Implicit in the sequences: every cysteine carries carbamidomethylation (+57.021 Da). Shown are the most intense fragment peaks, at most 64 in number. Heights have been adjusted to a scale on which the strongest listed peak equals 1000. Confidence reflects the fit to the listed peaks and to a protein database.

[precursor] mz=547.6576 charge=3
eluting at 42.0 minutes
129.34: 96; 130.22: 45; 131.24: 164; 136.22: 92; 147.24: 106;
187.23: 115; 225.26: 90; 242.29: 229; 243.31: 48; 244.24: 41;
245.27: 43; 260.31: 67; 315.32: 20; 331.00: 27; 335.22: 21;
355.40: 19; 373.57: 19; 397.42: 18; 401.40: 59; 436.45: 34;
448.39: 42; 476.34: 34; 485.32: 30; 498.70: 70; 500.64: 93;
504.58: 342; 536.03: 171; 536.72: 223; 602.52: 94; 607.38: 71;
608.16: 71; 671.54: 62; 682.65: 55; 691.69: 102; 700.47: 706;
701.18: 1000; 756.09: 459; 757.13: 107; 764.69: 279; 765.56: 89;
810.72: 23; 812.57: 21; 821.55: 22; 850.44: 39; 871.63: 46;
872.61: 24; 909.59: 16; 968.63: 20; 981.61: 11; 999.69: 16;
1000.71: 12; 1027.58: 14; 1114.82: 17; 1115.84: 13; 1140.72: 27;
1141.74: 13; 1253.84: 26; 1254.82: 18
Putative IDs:
#1 LQGEVDKLKEQILK (99%)
Molecular formula: C73H129N19O23 | Error: +0.1 ppm | Share of listed intensity explained: 38% | Cleavages seen: 10 of 13 | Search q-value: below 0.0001
Fragment ions:
129.34: 96 "y1-H2O"; 130.22: 45 "none"; 131.24: 164 "none"; 136.22: 92 "none"; 147.24: 106 "y1";
187.23: 115 "y3 2+"; 225.26: 90 "b2-NH3"; 242.29: 229 "b2"; 243.31: 48 "none"; 244.24: 41 "none";
245.27: 43 "none"; 260.31: 67 "y2"; 315.32: 20 "none"; 331.00: 27 "none"; 335.22: 21 "none";
355.40: 19 "none"; 373.57: 19 "none"; 397.42: 18 "none"; 401.40: 59 "none"; 436.45: 34 "y7 2+";
448.39: 42 "none"; 476.34: 34 "none"; 485.32: 30 "none"; 498.70: 70 "none"; 500.64: 93 "y8 2+";
504.58: 342 "none"; 536.03: 171 "none"; 536.72: 223 "none"; 602.52: 94 "none"; 607.38: 71 "y10 2+";
608.16: 71 "none"; 671.54: 62 "none"; 682.65: 55 "b12-H2O 2+"; 691.69: 102 "b12 2+ or y12-H2O 2+"; 700.47: 706 "y12 2+";
701.18: 1000 "none"; 756.09: 459 "none"; 757.13: 107 "none"; 764.69: 279 "y13 2+"; 765.56: 89 "none";
810.72: 23 "none"; 812.57: 21 "none"; 821.55: 22 "none"; 850.44: 39 "none"; 871.63: 46 "y7";
872.61: 24 "y7 M+1"; 909.59: 16 "none"; 968.63: 20 "none"; 981.61: 11 "none"; 999.69: 16 "y8";
1000.71: 12 "y8 M+1"; 1027.58: 14 "none"; 1114.82: 17 "y9"; 1115.84: 13 "y9 M+1"; 1140.72: 27 "b10";
1141.74: 13 "b10 M+1"; 1253.84: 26 "none"; 1254.82: 18 "none"

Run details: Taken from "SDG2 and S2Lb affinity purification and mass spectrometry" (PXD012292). In terms of species, the sample is from Arabidopsis thaliana. Recorded for this sample: material: seedlings; time: 10 days old. Enzyme used for proteolysis: trypsin. Run on Orbitrap Fusion. Fragment m/z values are accurate only to about 0.5.